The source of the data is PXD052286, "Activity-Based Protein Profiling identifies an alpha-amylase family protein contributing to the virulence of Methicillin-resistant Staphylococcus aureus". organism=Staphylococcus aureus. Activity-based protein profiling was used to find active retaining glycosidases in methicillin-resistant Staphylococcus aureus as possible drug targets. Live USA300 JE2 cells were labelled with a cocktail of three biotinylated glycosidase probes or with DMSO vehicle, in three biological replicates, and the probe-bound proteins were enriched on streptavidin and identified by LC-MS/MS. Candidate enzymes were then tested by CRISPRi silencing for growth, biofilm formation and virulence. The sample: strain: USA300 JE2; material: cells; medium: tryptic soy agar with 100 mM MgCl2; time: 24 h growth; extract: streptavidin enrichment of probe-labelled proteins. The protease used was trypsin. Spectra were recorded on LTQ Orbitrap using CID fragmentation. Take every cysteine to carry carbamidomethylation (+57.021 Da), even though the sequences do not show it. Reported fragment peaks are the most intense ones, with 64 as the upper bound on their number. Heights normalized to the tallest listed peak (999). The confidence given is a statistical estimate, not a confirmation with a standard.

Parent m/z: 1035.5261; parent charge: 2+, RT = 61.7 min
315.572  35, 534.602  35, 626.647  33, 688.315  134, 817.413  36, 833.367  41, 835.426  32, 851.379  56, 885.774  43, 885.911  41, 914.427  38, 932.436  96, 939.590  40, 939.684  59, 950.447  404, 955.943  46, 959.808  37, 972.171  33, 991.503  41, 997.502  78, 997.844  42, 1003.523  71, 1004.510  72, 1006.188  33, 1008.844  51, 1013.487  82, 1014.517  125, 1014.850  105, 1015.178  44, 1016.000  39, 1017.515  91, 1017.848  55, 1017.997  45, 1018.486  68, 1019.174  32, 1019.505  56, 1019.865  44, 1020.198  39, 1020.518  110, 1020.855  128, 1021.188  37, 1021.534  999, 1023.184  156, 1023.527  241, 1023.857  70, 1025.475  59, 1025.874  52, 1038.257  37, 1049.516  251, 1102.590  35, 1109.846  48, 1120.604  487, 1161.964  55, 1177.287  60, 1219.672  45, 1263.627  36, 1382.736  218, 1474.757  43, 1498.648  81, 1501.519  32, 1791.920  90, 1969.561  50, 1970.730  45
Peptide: VDSTEGVYVVPAFVGLGTPY 90%
Modified residues: none
Elemental formula: C97H144N20O30
Calculated monoisotopic mass: 2069.0357 Da
Precursor mass error: +0.9 ppm
Backbone bonds with an ion: 5 of 19
Source protein: Glycerol kinase (glpK, P63741)
Organism: Staphylococcus aureus
Order not shown by the fragments: V1-V7, P11-T18, P19-Y20
Ion assignments: 688.32 [b_7] | 833.37 [b_8-H2O] | 851.38 [b_8] | 932.44 [b_9-H2O] | 950.45 [b_9] | 1003.52 [y_10-H2O] | 1021.53 [y_10] | 1049.52 [b_10] | 1102.59 [y_11-H2O] | 1120.60 [y_11] | 1219.67 [y_12] | 1382.74 [y_13] | 1791.92 [b_18]